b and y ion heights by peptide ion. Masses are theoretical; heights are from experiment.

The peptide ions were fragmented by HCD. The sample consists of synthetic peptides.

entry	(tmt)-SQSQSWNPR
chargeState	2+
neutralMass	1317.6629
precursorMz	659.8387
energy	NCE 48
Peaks
660.351	999 "b4"
272.172	850 "y2"
175.119	808 "y1"
747.383	563 "b5"
445.261	542 "b2"
317.202	521 "b1"
532.293	468 "b3"
659.326	223 "y5"
572.294	149 "y4"
874.417	149 "y7"
386.215	128 "y3"
1002.475	117 "y8"
787.385	96 "y6"
933.463	53 "b6"

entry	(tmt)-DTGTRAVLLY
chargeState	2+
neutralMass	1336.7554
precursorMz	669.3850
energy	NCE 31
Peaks
578.848	999 "b9 2+"
522.306	619 "b8 2+"
993.573	420 "y9"
345.197	260 "b1"
465.764	210 "b7 2+"
182.081	190 "y1"
380.711	170 "b5 2+"
295.165	150 "y2"
1043.605	130 "b8"
416.230	90 "b6 2+"
892.525	90 "y8"
446.245	60 "b2"
930.521	50 "b7"
604.314	40 "b4"
1156.689	40 "b9"
418.255	30 "y7 2+"
503.266	30 "b3"
734.456	20 "y6"
835.504	20 "y7"

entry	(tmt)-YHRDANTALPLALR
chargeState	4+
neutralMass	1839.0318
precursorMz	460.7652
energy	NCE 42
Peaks
530.292	999 "b2"
569.377	759 "y5"
493.754	619 "b6 2+"
175.119	450 "y1"
472.324	450 "y4"
359.240	400 "y3"
544.278	360 "b7 2+"
401.214	320 "b4 2+"
285.192	170 "y5 2+"
579.796	150 "b8 2+"
436.732	120 "b5 2+"
288.203	70 "y2"
267.812	50 "b4 3+"
343.700	50 "b3 2+"
393.234	40 "b1"
682.461	40 "y6"
329.505	30 "b6 3+"
265.650	20 "b2 2+"
291.491	20 "b5 3+"
986.501	20 "b6"
636.338	10 "b9 2+"

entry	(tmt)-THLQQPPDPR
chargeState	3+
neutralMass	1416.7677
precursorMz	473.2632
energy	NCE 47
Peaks
272.172	999 "y2"
468.277	480 "b2"
175.119	430 "y1"
331.218	210 "b1"
581.361	100 "b3"
234.642	60 "b2 2+"
355.213	40 "b4 2+"
709.419	30 "b4"
291.184	20 "b3 2+"
484.251	10 "y4"

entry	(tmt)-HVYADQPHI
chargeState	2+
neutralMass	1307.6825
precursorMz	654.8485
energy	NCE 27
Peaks
943.484	999 "b6"
589.301	919 "b8 2+"
366.214	829 "y3"
815.425	639 "b5"
472.245	300 "b6 2+"
367.229	280 "b1"
269.161	210 "y2"
466.298	180 "b2"
494.272	180 "y4"
520.772	120 "b7 2+"
843.400	90 "y7"
942.468	90 "y8"
629.361	80 "b3"
700.398	80 "b4"
408.216	50 "b5 2+"
680.336	30 "y6"

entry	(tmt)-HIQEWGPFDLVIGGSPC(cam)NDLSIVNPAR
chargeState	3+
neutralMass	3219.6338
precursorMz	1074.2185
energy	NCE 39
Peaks
737.414	999 "b4"
980.515	859 "b6"
923.494	789 "b5"
367.229	539 "b1"
1355.674	519 "y12"
608.372	509 "b3"
670.335	509 "b9 2+"
869.520	490 "y8"
480.313	430 "b2"
490.761	420 "b6 2+"
1339.663	410 "b9"
343.209	350 "y3"
1556.749	350 "y15"
756.436	320 "y7"
175.119	290 "y1"
457.252	240 "y4"
539.288	220 "b7 2+"
556.320	210 "y5"
1669.833	200 "y16"
1098.590	150 "y10"
1499.727	140 "y14"
369.211	130 "b4 2+"
669.404	130 "y6"
984.547	110 "y9"
1452.747	110 "b10"
1442.706	90 "y13"
1551.816	90 "b11"
1258.621	80 "y11"
304.690	70 "b3 2+"
1768.901	50 "y17"
612.822	40 "b8 2+"
678.340	40 "y12 2+"
1224.636	40 "b8"

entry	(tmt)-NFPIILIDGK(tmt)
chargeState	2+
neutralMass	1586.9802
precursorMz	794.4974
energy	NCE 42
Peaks
344.213	999 "b1"
433.297	739 "y2"
491.282	430 "b2"
548.324	160 "y3"
701.418	160 "b4"
376.276	110 "y1"
661.408	100 "y4"
774.492	100 "y5"
814.502	100 "b5"
588.334	90 "b3"
1097.713	70 "y8"
887.576	50 "y6"
927.586	50 "b6"
1155.698	20 "b8"
1000.660	10 "y7"
1040.671	10 "b7"

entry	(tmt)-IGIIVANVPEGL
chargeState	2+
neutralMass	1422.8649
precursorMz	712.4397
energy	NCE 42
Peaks
626.444	999 "b4"
513.360	779 "b3"
725.512	599 "b5"
910.592	539 "b7"
796.549	470 "b6"
415.219	430 "y4"
400.276	270 "b2"
343.254	190 "b1"
132.102	110 "y1"
189.123	70 "y2"
318.166	70 "y3"
1009.661	40 "b8"
514.287	10 "y5"

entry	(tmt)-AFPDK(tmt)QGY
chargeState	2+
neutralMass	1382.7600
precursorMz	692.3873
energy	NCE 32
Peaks
936.499	999 "y6"
724.419	749 "y4"
448.276	609 "b2"
660.355	609 "b4"
301.207	519 "b1"
1083.567	420 "y7"
573.340	250 "b6 2+"
601.850	180 "b7 2+"
509.310	150 "b5 2+"
839.446	70 "y5"
542.287	60 "y7 2+"
468.753	50 "y6 2+"
545.328	20 "b3"
182.081	10 "y1"

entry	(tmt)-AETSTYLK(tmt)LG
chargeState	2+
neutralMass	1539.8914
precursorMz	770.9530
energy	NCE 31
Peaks
676.895	999 "b8 2+"
733.437	509 "b9 2+"
301.207	410 "b1"
430.250	410 "b2"
546.381	240 "y3"
882.441	190 "b6"
659.465	180 "y4"
531.298	170 "b3"
1240.699	170 "y9"
1111.656	160 "y8"
995.525	150 "b7"
822.529	130 "y5"
618.330	120 "b4"
1010.608	110 "y7"
923.576	60 "y6"